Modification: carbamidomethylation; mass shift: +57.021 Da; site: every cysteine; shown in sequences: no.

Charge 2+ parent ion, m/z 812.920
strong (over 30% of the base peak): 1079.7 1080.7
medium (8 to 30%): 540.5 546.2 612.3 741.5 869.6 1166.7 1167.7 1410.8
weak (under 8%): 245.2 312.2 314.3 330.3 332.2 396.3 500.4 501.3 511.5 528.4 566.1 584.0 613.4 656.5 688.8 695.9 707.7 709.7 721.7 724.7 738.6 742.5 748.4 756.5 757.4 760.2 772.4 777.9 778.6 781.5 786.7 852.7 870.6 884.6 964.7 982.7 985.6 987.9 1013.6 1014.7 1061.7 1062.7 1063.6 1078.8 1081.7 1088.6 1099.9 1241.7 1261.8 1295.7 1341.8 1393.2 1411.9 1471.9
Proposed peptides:
* LTDESPIQENLTEK[Label:13C(6)15N(2)] | 99%
Modified residues: a heavy SILAC label on K14 | Calculated mass: 1623.8083 Da | Cleavages seen: 9 of 13 | Protein: Telomere-associated protein RIF1 (Rif1, Q6PR54) | Organism: Mus musculus | Observed mass: 1623.825 Da
Fragment matches: {"312.2": "b3-H2O", "330.3": "b3", "528.4": "b5-H2O", "540.5": "y9^2", "546.2": "b5", "584.0": "y10^2", "612.3": "y5", "613.4": "y5 iso1", "741.5": "y6", "742.5": "y6 iso1", "756.5": "b7", "757.4": "b7 iso1", "869.6": "y7", "870.6": "y7 iso1", "884.6": "b8", "964.7": "y8-H2O", "982.7": "y8", "985.6": "a9", "1013.6": "b9", "1061.7": "y9-H2O", "1079.7": "y9", "1080.7": "y9 iso1", "1166.7": "y10", "1167.7": "y10 iso1", "1295.7": "y11", "1341.8": "b12", "1410.8": "y12", "1411.9": "y12 iso1"}

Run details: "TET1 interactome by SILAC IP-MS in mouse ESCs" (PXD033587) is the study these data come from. Sampled organism(s): Mus musculus. Proteins were digested with trypsin. Instrument: LTQ Orbitrap Velos (fragmentation by CID). Fragment m/z values are accurate only to about 0.5.